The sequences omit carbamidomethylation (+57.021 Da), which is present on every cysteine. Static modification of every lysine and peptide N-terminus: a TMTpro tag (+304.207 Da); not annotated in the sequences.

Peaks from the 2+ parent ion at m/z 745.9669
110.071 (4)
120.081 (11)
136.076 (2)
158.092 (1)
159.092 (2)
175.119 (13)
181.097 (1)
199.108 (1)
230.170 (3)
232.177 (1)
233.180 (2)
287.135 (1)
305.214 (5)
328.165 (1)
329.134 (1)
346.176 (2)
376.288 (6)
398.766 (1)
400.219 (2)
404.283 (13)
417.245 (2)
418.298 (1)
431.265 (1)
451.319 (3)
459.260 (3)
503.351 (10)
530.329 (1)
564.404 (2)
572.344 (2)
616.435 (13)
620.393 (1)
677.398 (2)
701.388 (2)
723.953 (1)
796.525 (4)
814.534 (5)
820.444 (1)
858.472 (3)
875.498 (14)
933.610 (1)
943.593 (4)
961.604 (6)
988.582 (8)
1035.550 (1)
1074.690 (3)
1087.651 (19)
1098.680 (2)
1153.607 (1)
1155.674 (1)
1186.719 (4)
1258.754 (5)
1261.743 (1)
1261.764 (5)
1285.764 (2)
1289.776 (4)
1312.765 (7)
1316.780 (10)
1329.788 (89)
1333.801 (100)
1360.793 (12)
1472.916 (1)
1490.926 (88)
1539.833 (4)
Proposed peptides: {"VVLPTFILER": 0.99}
Mods: only the fixed ones | Calculated mass: 1489.9193 Da | Bonds covered: 7 of 9 | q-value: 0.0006 | Protein match: Oxysterol-binding protein (Osbpl9, A0A8I6ANM6) | Neutral mass: 1489.919 Da | Order not fixed by the main ion series: P4-T5, L8-E9
Ions assigned: {"parent": 1490.926, "y9": 1087.651, "y7": 875.498, "y1": 175.119, "b3": 616.435, "b1": 404.283, "F immonium": 120.081, "b2": 503.351, "y8": 988.582, "b6": 961.604, "a1": 376.288, "tag ion": 305.214, "b5": 814.534, "b5-H2O": 796.525, "b6-H2O": 943.593, "internal-LPTF": 459.260, "y7-NH3": 858.472, "b7": 1074.690, "internal-PTFIL": 572.344, "internal-PTF": 346.176, "internal-PTFILE": 701.388, "y3": 417.245, "y5": 677.398, "y3-NH3": 400.219, "y1-NH3": 158.092, "y2-NH3": 287.135, "internal-PTF-H2O": 328.165, "y4": 530.329, "a6": 933.610}

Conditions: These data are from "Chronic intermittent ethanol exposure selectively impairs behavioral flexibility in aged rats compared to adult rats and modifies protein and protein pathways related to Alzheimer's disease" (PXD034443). Organism: Rattus norvegicus. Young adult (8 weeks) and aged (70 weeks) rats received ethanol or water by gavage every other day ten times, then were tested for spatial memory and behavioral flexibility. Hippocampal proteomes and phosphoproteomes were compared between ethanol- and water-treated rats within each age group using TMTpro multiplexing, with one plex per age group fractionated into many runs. Sample conditions: material: hippocampus; time: aged (70 weeks old at start); tmt mix: ethanol gavage and water gavage rats; fraction: 19. Proteins were subjected to digestion with trypsin. Analysis was carried out on Q Exactive HF.